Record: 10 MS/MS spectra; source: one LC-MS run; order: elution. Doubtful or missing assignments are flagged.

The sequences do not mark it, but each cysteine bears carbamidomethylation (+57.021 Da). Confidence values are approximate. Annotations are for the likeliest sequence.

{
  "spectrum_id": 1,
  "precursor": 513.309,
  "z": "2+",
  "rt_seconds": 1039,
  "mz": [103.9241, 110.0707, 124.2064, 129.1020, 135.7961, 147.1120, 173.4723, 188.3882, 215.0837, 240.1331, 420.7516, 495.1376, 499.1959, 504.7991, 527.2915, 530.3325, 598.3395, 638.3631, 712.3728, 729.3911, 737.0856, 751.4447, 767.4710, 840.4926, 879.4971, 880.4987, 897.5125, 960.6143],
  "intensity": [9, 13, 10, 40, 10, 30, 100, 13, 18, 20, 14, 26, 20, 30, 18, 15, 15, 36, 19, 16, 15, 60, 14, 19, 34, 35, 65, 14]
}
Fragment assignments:
ion	m/z
y1	147.1120
y5	530.3325
y8	840.4926
y8²⁺	420.7516
y9	897.5125
b7	638.3631
b8	751.4447
b9	879.4971
y1-H2O	129.1020
y9-NH3	880.4987
b5-NH3²⁺	240.1331
precursor-NH3²⁺	504.7991
Call: KGPNVAALQK 99%
Mods: none
Formula: C45H80N14O13
Calculated monoisotopic mass: 1024.6029 Da

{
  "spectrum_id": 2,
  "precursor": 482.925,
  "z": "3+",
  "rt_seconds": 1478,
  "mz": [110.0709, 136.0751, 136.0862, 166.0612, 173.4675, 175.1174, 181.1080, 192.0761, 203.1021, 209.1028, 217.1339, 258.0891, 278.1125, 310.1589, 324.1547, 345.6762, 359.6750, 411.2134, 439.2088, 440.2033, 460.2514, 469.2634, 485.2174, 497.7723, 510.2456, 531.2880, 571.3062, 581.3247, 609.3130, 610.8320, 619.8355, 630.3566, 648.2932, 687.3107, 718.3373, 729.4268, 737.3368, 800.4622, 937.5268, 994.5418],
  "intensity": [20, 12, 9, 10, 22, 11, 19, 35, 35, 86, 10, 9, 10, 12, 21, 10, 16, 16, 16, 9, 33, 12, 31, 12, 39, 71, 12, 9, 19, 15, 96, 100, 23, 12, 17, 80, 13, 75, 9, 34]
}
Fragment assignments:
ion	m/z
y1	175.1174
y4	460.2514
y5	531.2880
y6	630.3566
y7	729.4268
y8	800.4622
y9	937.5268
y9²⁺	469.2634
y10	994.5418
y10²⁺	497.7723
y11²⁺	571.3062
y12²⁺	619.8355
b2	209.1028
b5	510.2456
b6²⁺	324.1547
b7	718.3373
b7²⁺	359.6750
y12-H2O²⁺	610.8320
a2	181.1080
HPFG internal	439.2088
PFGHAV internal	609.3130
imm. H	110.0709
Call: AHPFGHAVVAGVER 99%
Mods: none
Formula: C65H99N21O17
Calculated monoisotopic mass: 1445.7528 Da

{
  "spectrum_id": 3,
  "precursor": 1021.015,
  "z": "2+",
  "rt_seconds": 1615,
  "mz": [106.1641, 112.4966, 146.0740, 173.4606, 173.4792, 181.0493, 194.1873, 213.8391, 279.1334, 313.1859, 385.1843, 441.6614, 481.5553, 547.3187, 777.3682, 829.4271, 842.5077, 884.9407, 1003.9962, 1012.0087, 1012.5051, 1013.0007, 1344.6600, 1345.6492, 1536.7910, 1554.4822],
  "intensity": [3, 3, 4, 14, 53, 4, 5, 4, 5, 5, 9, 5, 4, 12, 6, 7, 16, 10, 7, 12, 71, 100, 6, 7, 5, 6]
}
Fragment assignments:
ion	m/z
y5	547.3187
y7	777.3682
y12	1344.6600
b3	385.1843
precursor-H2O²⁺	1012.0087
precursor-NH3²⁺	1012.5051
PSK internal	313.1859
precursor-NH3²⁺ M+1	1013.0007
Call: QQQPSKPIIEDDDGTTIR 60% / something unlisted 40%

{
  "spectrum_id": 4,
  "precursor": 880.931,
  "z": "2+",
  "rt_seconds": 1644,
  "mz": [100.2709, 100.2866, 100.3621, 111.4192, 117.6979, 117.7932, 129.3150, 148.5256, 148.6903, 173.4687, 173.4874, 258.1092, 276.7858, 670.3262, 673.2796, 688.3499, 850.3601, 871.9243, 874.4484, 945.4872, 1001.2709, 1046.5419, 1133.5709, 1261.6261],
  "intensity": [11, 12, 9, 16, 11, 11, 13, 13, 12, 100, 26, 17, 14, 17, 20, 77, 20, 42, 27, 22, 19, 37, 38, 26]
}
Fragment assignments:
ion	m/z
y6	688.3499
y8	874.4484
y9	945.4872
y10	1046.5419
y11	1133.5709
y12	1261.6261
b2	258.1092
precursor-H2O²⁺	871.9243
Call: QEEIQSTASVPEDTVK 90%
Mods: none
Formula: C73H121N19O31
Calculated monoisotopic mass: 1759.8476 Da

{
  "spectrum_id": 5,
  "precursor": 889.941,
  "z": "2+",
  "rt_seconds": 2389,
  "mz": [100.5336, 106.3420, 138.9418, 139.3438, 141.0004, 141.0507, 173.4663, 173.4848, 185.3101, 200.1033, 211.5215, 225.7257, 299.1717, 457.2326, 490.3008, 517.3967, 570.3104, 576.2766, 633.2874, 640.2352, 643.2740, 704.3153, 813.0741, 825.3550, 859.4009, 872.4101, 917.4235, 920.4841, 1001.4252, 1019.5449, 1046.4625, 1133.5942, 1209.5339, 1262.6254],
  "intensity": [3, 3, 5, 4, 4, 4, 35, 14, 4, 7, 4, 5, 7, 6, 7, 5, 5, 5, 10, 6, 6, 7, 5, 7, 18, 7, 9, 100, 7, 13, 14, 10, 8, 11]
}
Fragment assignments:
ion	m/z
y4	490.3008
y8	920.4841
y9	1019.5449
y10	1133.5942
y11	1262.6254
b2	200.1033
b3	299.1717
b8	859.4009
PFADTT internal	633.2874
Call: AQVAM[+15.9949]ENVPFADTTIR 90%
Mods: oxidation on M5
Formula: C76H123N21O26S
Calculated monoisotopic mass: 1777.8669 Da

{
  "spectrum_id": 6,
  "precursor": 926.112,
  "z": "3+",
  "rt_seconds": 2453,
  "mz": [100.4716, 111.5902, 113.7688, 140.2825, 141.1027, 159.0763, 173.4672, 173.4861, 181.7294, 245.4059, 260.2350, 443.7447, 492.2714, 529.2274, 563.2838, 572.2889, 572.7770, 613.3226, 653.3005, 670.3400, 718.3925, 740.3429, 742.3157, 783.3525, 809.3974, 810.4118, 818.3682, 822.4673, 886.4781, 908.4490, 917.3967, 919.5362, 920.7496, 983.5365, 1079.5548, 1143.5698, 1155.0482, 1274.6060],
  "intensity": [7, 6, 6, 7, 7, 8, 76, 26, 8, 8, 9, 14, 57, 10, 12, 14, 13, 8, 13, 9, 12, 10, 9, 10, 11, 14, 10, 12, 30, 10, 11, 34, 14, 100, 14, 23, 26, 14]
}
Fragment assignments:
ion	m/z
y6	718.3925
y8	886.4781
y8²⁺	443.7447
y9	983.5365
y9²⁺	492.2714
y10	1143.5698
y10²⁺	572.2889
b2	159.0763
y9-CH4SO	919.5362
y10-H2O²⁺	563.2838
PAYHSP internal	653.3005
Call: SAAPAAPAYHSPYYSVCPPASPVLM[+15.9949]R 60% / something unlisted 40%

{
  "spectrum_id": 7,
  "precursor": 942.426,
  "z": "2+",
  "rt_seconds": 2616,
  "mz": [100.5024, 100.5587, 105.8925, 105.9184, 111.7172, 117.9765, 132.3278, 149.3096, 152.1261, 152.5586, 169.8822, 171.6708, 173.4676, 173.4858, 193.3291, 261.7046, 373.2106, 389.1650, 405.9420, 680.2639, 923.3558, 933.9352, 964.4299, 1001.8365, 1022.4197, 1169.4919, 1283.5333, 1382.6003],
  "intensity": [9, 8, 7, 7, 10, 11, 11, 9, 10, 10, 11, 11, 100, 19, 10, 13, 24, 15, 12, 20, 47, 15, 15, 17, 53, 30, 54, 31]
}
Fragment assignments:
ion	m/z
y5	680.2639
y7	923.3558
y8	1022.4197
y9	1169.4919
y10	1283.5333
y11	1382.6003
b4	389.1650
Call: TTEGIVNFVNEECDTR 90%
Mods: only the fixed ones
Formula: C77H122N22O31S
Calculated monoisotopic mass: 1882.8367 Da

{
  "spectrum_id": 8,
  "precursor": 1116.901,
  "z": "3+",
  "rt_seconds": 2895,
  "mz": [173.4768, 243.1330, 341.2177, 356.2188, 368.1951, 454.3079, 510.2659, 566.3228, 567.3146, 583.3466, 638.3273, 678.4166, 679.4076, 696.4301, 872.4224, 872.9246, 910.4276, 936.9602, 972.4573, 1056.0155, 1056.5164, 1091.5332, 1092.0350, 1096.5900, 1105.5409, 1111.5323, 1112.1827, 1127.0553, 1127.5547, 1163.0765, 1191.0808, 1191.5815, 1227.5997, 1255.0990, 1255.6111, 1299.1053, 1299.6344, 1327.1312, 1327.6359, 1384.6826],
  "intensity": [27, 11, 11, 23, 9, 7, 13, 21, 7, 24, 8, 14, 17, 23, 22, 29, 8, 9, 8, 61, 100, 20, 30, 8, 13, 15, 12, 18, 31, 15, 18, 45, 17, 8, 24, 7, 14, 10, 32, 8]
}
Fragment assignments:
ion	m/z
y10	1105.5409
y18²⁺	872.4224
y23²⁺	1056.0155
y24²⁺	1091.5332
y25²⁺	1127.0553
y27²⁺	1191.0808
y29²⁺	1255.0990
y31²⁺	1327.1312
b2	243.1330
b3	356.2188
b5	583.3466
b6	696.4301
b12	1096.5900
b5-NH3	566.3228
b6-H2O	678.4166
b6-NH3	679.4076
LLN internal	341.2177
PAAGA internal	368.1951
y18²⁺ M+1	872.9246
y23²⁺ M+1	1056.5164
y24²⁺ M+1	1092.0350
y25²⁺ M+1	1127.5547
y27²⁺ M+1	1191.5815
y29²⁺ M+1	1255.6111
Call: ELLLNIGSGAGAAAPAAGAPAAAAGEAAAEETKEEAK 90%
Mods: none
Formula: C142H234N40O53
Calculated monoisotopic mass: 3347.6845 Da

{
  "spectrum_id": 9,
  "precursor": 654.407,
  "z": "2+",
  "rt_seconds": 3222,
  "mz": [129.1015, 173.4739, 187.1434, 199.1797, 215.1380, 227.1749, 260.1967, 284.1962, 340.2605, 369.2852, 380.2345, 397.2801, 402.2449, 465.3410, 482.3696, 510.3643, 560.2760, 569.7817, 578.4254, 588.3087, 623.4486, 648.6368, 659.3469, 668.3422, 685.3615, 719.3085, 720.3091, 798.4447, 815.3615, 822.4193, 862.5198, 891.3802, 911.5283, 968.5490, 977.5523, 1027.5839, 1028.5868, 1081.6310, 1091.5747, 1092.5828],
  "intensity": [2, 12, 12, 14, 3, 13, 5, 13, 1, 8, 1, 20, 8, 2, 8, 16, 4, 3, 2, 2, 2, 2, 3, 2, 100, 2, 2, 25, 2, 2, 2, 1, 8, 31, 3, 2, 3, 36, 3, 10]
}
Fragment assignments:
ion	m/z
y4	402.2449
y6	588.3087
y7	685.3615
y8	798.4447
y9	911.5283
y10	968.5490
y11	1081.6310
b2	227.1749
b3	340.2605
b4	397.2801
b5	510.3643
b6	623.4486
a2	199.1797
a4	369.2852
a5	482.3696
ILG internal	284.1962
Call: IILGLIPADGIGR 99%
Mods: none
Formula: C60H106N16O16
Calculated monoisotopic mass: 1306.7973 Da

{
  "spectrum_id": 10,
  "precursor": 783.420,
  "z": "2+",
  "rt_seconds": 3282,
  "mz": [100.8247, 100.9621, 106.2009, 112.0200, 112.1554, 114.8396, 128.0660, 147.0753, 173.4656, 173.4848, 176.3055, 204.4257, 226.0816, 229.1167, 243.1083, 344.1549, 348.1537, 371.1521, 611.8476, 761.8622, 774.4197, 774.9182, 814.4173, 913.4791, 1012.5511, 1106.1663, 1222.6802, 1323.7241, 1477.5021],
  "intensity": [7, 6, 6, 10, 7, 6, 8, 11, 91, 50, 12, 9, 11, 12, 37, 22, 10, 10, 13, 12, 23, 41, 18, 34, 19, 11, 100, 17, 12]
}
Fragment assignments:
ion	m/z
y6	814.4173
y7	913.4791
y8	1012.5511
y10	1222.6802
y10²⁺	611.8476
y11	1323.7241
b2	243.1083
b3	344.1549
b2-NH3	226.0816
precursor-H2O²⁺	774.4197
precursor-NH3²⁺	774.9182
VE internal	229.1167
Call: NQTPLVVEFVTYR 90%
Mods: none
Formula: C72H112N18O21
Calculated monoisotopic mass: 1564.8249 Da

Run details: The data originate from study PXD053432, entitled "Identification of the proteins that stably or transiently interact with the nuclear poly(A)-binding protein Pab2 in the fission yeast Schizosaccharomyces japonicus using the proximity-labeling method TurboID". Origin (species): Schizosaccharomyces japonicus. The digestion used trypsin. Measured on Orbitrap Fusion (HCD).